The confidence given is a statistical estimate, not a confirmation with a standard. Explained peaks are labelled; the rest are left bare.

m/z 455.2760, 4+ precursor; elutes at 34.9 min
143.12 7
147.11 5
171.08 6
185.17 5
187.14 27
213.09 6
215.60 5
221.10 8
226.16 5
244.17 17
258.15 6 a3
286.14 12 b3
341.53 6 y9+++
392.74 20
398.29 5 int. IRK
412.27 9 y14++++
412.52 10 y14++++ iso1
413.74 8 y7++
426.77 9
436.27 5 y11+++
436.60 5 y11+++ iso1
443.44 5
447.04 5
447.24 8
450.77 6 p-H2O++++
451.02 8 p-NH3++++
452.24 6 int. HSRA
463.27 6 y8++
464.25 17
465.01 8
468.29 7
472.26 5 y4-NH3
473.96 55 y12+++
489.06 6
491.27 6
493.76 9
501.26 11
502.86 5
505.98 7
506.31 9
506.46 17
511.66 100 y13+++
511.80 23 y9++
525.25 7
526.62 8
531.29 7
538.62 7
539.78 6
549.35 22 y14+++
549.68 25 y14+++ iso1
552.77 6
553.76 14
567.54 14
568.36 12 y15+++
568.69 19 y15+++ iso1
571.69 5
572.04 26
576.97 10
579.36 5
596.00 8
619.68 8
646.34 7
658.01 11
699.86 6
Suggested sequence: DGLIIRKPVTVHSRAR
Certainty: confident
Mods: none
Molecular formula: C79H140N28O21
Matched intensity: 47%
Cleavages seen: 8 of 15
Species: Homo sapiens
Neutral mass: 1817.075 Da
Residues whose order the peaks leave open: R6-K7, T10-R16

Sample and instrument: Organism: Homo sapiens. Experimental condition: strain: NB4; material: cells; medium: RPMI-1640; method: label-free nanoLC-MS/MS, Q Exactive, Top10 HCD. Digestion: trypsin. The spectra were recorded with HCD fragmentation.